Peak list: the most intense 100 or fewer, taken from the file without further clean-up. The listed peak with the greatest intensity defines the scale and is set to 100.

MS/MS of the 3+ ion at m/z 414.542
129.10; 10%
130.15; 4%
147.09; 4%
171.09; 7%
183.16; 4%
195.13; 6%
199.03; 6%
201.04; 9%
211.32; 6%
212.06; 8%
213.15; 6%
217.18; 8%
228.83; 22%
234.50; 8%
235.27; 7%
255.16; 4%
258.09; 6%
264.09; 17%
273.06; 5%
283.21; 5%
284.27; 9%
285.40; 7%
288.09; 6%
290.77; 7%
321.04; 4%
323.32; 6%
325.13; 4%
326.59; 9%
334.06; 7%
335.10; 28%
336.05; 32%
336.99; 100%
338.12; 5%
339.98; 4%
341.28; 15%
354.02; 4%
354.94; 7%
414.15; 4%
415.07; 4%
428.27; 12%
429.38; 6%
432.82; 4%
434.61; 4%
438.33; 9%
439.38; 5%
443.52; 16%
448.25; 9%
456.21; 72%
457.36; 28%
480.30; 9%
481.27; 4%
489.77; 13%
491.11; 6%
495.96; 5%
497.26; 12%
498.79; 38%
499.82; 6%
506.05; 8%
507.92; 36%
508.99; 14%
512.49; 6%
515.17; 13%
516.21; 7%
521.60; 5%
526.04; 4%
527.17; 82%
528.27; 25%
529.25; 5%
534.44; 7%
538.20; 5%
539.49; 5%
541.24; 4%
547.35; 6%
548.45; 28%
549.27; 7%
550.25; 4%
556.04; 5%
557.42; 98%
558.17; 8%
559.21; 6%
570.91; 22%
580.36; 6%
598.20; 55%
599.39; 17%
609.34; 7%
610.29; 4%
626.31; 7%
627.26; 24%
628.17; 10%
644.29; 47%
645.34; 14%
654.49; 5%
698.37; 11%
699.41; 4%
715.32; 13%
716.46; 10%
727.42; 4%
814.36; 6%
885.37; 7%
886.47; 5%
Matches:
1. KVEASEAADGHK (confidence 0.99)
Calculated mass: 1240.6048 Da; Intensity explained: 52%; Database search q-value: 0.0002
Fragment matches: 147.09 is y1 +K; 284.27 is y2 +H; 341.28 is y3 +G; 456.21 is y4 +D; 228.83 is y4^2; 527.17 is y5 +A; 264.09 is y5^2; 598.20 is y6 +A; 727.42 is y7 +E; 814.36 is y8 +S; 885.37 is y9 +A; 443.52 is y9^2; 507.92 is y10^2 +E; 557.42 is y11^2 +V; 428.27 is b4; 515.17 is b5 +S; 644.29 is b6 +E; 715.32 is b7 +A; 129.10 is y1-H2O; 498.79 is y10-H2O^2; 497.26 is b5-H2O; 548.45 is b11^2 or y11-H2O^2; 457.36 is y4 isotope; 528.27 is y5 isotope; 599.39 is y6 isotope; 645.34 is b6 isotope

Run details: The sample: organism: Bdellovibrio bacteriovorus; material: cells; extract: sucrose gradient top fraction (soluble cytosolic proteins); method: LTQ Orbitrap Velos, CID, 120 min stepped gradient. Cleavage enzyme: trypsin. Fragment ions were generated by CID. Fragments were measured at unit resolution, so match them within 0.5 m/z.